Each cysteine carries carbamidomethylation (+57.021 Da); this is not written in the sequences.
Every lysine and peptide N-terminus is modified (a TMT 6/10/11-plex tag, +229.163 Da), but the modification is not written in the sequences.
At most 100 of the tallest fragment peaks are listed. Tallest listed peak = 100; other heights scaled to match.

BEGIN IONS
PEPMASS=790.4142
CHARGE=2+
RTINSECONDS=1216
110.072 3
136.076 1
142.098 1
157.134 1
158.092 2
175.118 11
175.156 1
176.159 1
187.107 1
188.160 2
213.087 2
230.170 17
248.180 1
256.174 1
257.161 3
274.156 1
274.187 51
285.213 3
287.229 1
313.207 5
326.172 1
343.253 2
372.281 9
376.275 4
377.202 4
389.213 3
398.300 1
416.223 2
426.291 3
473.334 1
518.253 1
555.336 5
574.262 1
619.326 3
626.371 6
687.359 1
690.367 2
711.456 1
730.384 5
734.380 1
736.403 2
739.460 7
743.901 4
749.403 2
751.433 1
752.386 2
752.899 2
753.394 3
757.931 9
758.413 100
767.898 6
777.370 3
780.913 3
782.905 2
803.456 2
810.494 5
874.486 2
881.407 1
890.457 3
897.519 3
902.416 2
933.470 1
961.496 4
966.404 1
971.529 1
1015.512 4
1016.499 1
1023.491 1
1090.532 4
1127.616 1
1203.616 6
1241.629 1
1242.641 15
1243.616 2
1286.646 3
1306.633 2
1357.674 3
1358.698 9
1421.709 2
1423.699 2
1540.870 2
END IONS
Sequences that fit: {"M[+15.9949]IEALASTEDVR": 0.99}
Modified residues: oxidation on M1; Error: +0.8 ppm; Explained intensity: 65%; Backbone bonds with an ion: 10 of 11; Taxon: Gallus gallus; Residues the ladder does not order: S7-T8
Peaks accounted for: 175.118 = y1, 274.187 = y2, 389.213 = y3, 518.253 = y4, 777.370 = y7, 890.457 = y8, 961.496 = y9, 1090.532 = y10, 1203.616 = y11, 377.202 = b1, 619.326 = b3, 690.367 = b4, 803.456 = b5, 874.486 = b6, 1306.633 = b10, 158.092 = y1-NH3, 256.174 = y2-H2O, 257.161 = y2-NH3, 426.291 = b2-CH4SO, 626.371 = b4-CH4SO, 810.494 = b6-CH4SO, 897.519 = b7-CH4SO, 1127.616 = b9-CH4SO, 1242.641 = b10-CH4SO, 758.413 = precursor-CH4SO^2, 230.170 = intact tag

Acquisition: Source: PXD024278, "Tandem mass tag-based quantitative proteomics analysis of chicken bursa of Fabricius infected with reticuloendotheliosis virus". The origin of the sample is Gallus gallus. Sample details: strain: specific-pathogen-free chicken; material: bursa of Fabricius; fraction: 5. Protein digestion was performed with trypsin. Data were collected with HCD fragmentation on Q Exactive Plus.